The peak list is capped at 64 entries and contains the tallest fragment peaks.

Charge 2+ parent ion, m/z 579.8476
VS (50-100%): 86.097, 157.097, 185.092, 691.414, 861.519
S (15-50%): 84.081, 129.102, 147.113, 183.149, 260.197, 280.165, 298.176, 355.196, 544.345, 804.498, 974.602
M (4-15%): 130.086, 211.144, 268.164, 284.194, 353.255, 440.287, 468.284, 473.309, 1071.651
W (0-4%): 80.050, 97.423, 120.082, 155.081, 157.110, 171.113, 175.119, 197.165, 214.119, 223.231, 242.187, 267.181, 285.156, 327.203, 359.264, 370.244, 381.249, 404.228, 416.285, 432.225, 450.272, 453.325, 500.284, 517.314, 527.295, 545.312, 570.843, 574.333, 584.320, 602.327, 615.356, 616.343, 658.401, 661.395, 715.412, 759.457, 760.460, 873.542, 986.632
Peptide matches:
#1 SPLGLFAGGVLK - 0.99
Modifications: none; Molecular formula: C55H91N13O14; Theoretical neutral mass: 1157.6808 Da; Explained intensity: 91%; Bonds covered: 11 of 11; Source protein: Small ribosomal subunit protein uS12 (rps12p, A0A060HJX7); Position in protein: 4-15; Species: Nitrososphaera viennensis; Precursor neutral mass: 1157.681 Da; Order not fixed by the main ion series: none
Peak labels: y1 = 147.113 | y2 = 260.197 | y3 = 359.264 | y4 = 416.285 | y5 = 473.309 | y6 = 544.345 | y7 = 691.414 | y8 = 804.498 | y9 = 861.519 | y10 = 974.602 | y11 = 1071.651 | b2 = 185.092 | b3 = 298.176 | b4 = 355.196 | b5 = 468.284 | b6 = 615.356 | y1-H2O = 129.102 | y1-NH3 = 130.086 | y2-H2O = 242.187 | b3-H2O = 280.165 | b5-H2O = 450.272 | a2 = 157.097 | a4 = 327.203 | a5 = 440.287 | precursor-H2O++ = 570.843 | int(LG) = 171.113 | int(PL-CO) = 183.149 | int(PL) = 211.144 | int(GGV) = 214.119 | int(PLG) = 268.164 | int(LGL) = 284.194 | int(AGGV) = 285.156 | int(PLGL) = 381.249 | imm(K-NH3) = 84.081 | imm(L/I) = 86.097 | imm(F) = 120.082

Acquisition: Sample: Nitrososphaera viennensis EN76. Experimental condition: strain: EN76; material: cells; treatment: copper limitation (TETA chelator); time: 13 days; extract: TRIzol protein extract. Protease: trypsin. Mass spectrometer used: Q Exactive Plus. Charge deconvolution was applied to those fragments whose charge was readable.